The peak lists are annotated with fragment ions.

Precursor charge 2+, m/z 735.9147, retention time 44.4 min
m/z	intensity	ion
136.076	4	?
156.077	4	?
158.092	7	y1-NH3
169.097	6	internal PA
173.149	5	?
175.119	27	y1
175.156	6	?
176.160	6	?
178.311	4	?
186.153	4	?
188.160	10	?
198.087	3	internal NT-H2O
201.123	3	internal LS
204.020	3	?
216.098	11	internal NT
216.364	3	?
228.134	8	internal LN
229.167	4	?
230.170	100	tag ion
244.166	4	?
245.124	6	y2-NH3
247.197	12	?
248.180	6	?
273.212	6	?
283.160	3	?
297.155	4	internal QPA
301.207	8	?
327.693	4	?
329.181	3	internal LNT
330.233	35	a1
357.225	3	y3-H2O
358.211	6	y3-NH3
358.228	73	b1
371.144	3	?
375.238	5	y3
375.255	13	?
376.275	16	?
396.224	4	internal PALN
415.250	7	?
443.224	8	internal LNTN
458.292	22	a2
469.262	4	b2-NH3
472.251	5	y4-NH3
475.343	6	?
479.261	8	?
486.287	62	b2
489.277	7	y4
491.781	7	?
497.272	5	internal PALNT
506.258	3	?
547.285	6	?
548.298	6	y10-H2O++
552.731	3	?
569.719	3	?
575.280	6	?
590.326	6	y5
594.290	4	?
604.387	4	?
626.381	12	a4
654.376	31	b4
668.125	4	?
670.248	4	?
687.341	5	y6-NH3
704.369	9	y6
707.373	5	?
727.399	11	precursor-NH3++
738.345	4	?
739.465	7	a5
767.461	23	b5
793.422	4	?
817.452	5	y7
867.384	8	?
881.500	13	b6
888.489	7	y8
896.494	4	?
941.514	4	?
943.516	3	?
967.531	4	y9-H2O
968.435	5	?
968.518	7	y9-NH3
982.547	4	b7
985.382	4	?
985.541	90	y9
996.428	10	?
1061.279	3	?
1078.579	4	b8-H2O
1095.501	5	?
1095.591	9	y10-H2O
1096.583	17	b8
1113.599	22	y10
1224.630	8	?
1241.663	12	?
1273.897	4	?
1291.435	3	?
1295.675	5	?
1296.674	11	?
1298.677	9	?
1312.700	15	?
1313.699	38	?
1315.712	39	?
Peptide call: (tmt)-QQPALNTNLSR
Reliability: 99%
Modified residues: a TMT 6/10/11-plex tag on the N-terminus
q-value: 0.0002
Species: Mus musculus
Measured neutral mass: 1469.815 Da

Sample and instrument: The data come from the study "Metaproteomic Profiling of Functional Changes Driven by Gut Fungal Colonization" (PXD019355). Organism(s): Mus musculus. Sample conditions: material: jejunal tissue. The digesting enzyme was trypsin. Measured on Orbitrap Fusion Lumos (HCD).